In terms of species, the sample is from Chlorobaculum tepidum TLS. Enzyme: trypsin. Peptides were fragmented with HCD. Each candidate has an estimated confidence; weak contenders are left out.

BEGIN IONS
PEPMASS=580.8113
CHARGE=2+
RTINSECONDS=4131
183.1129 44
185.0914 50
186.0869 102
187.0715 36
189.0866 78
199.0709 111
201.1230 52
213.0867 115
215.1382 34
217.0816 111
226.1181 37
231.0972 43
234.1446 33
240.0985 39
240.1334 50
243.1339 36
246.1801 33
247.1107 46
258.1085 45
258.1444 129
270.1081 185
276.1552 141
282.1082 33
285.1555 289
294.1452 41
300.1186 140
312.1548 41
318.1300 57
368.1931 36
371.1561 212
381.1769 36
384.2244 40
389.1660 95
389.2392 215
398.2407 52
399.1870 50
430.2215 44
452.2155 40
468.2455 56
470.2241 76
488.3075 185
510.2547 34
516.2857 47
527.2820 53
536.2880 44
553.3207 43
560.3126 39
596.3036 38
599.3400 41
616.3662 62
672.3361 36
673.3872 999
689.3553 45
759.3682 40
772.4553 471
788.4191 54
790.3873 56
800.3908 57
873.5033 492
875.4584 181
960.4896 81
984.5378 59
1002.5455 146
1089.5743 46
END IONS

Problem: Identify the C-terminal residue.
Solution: Lysine, i.e. K.

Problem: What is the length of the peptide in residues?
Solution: 11 amino acid residues.

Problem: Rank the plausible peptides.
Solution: {"ASETVGQVLEK": "firm"}

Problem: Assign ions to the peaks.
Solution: [(183.1129, "internal-TV-18"), (186.0869, "internal-GQ"), (189.0866, "internal-SE-28"), (199.0709, "internal-SE-18"), (201.1230, "internal-TV"), (213.0867, "internal-ET-18"), (215.1382, "internal-LE-28"), (217.0816, "internal-SE"), (231.0972, "internal-ET"), (243.1339, "internal-LE"), (258.1444, "y2-18"), (270.1081, "b3-18"), (276.1552, "y2"), (300.1186, "internal-SET-18"), (318.1300, "internal-SET"), (371.1561, "b4-18"), (384.2244, "internal-VGQV"), (389.1660, "b4"), (389.2392, "y3"), (398.2407, "internal-GQVL"), (470.2241, "b5-18"), (488.3075, "y4"), (536.2880, "y10-18^2"), (599.3400, "y5-17"), (616.3662, "y5"), (673.3872, "y6"), (772.4553, "y7"), (873.5033, "y8"), (984.5378, "y9-18"), (1002.5455, "y9"), (1089.5743, "y10")]
Further peaks fit a co-eluting peptide: NGISVEVTGQR, 2+, precursor 580.31. Ions: b3 285.1555, y5 560.3126, y6 689.3553, y8 875.4584